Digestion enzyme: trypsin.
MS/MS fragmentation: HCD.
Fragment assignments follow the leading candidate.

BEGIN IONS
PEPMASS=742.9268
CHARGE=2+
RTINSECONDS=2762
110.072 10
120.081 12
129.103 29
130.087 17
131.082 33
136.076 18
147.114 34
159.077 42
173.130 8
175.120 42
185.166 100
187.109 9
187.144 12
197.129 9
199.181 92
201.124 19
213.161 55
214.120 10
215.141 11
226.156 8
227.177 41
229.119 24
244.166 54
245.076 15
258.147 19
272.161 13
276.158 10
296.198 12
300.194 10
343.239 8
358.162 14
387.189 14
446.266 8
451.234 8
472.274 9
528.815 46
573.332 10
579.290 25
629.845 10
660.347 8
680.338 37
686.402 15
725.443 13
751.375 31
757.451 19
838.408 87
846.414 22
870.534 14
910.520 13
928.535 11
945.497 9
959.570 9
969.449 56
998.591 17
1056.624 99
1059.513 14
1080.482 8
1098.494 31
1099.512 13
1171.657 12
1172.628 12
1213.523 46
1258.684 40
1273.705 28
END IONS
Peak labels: y1 at 147.11, y2 at 276.16, y8 at 959.57, y9 at 1056.62, y9²⁺ at 528.82, y10 at 1171.66, y11 at 1258.68, y11²⁺ at 629.85, b2 at 227.18, y1-H2O at 129.10, y1-NH3 at 130.09, y2-H2O at 258.15, b3-H2O at 296.20, a2 at 199.18, imm F at 120.08
Peptide call: LLSDPAFRPLVEK, probability 0.98
PTMs: none
Error: -0.6 ppm
Bond coverage: 6 of 12
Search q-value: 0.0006
Precursor neutral mass: 1483.839 Da
Specificity: one end was not made by the enzyme
Order taken from the database: A6-V11